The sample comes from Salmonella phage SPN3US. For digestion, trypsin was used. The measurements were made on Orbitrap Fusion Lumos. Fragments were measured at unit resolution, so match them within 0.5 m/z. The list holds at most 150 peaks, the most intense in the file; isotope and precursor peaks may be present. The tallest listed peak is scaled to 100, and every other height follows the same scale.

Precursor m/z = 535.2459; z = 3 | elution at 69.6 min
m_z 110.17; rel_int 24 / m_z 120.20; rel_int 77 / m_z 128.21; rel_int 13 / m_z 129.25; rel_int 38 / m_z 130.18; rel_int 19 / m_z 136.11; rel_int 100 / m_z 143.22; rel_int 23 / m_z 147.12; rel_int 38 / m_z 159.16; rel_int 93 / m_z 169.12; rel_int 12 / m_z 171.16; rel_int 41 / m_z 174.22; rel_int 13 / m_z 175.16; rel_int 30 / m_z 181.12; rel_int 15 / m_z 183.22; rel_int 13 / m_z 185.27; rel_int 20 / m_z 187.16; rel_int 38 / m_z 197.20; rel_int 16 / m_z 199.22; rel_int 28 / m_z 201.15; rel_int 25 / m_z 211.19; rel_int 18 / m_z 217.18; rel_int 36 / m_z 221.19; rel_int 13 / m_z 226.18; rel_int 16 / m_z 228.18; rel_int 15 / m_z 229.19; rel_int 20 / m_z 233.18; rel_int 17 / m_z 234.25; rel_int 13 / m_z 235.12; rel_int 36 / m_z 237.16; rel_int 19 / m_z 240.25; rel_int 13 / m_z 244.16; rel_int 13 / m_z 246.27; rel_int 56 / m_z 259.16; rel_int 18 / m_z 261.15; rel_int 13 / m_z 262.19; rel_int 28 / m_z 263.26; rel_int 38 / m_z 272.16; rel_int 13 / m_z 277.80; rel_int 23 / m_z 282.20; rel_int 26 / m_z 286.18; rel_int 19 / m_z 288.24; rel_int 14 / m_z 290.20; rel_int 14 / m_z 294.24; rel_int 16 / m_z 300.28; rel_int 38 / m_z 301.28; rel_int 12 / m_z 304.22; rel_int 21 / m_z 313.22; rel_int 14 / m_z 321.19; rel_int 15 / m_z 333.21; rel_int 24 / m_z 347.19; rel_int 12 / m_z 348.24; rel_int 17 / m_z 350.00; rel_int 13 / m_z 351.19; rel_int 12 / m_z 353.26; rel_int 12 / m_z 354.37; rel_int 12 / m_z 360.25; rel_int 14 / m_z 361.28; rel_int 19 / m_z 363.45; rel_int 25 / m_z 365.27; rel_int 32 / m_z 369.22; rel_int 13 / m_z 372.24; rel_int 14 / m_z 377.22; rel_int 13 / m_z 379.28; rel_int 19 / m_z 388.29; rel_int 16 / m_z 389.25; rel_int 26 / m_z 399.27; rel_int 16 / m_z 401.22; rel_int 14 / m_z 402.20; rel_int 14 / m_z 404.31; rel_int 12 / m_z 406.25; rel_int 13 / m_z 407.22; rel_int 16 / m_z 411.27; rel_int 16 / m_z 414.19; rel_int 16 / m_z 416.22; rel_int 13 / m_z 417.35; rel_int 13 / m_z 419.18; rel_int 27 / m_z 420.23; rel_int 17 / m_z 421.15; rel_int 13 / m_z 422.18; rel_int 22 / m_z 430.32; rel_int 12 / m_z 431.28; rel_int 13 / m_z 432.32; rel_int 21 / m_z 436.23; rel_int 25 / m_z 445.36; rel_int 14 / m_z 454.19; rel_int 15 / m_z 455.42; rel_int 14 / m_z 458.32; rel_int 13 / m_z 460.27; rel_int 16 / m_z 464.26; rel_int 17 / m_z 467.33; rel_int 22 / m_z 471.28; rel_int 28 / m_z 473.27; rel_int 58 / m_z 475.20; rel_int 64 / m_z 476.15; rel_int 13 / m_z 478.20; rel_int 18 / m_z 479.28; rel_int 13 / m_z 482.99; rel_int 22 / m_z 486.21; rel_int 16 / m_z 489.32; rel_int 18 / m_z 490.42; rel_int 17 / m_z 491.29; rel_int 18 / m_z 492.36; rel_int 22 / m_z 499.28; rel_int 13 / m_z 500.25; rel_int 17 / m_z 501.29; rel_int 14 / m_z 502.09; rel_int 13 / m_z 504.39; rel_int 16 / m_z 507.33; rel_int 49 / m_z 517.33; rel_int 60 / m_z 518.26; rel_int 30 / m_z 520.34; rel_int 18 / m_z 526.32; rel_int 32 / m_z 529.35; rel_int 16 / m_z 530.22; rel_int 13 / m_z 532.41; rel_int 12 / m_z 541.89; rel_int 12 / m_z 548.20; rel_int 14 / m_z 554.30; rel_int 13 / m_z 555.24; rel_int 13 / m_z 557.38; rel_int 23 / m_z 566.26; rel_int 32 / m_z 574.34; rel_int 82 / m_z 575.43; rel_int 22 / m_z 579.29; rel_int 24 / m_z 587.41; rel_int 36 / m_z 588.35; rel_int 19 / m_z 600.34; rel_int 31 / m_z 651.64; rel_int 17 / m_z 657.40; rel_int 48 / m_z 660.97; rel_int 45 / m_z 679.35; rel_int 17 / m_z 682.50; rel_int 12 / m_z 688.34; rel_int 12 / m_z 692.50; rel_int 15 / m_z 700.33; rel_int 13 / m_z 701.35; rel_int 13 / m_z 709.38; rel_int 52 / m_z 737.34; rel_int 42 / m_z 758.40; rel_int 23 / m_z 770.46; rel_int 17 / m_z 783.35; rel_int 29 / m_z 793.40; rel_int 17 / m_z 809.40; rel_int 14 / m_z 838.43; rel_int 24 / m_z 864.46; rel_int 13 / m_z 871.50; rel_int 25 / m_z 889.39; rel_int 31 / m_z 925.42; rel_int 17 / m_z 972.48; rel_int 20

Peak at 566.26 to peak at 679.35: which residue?
The step is 113.09; leucine or isoleucine (L/I) has residue mass 113.08 and matches it.

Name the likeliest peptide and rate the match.
FDSTDISTYVNDAR (very high, 99%)

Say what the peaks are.
120.20 (Imm-F), 136.11 (Imm-Y), 175.16 (y1), 235.12 (a2), 246.27 (y2), 263.26 (b2), 361.28 (y3), 475.20 (y4), 476.15 (y4 M+1), 566.26 (b5), 574.34 (y5), 575.43 (y5 M+1), 679.35 (b6), 737.34 (y6), 838.43 (y7), 925.42 (y8)

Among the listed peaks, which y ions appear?
y1, y2, y3, y4, y5, y6, y7 and y8.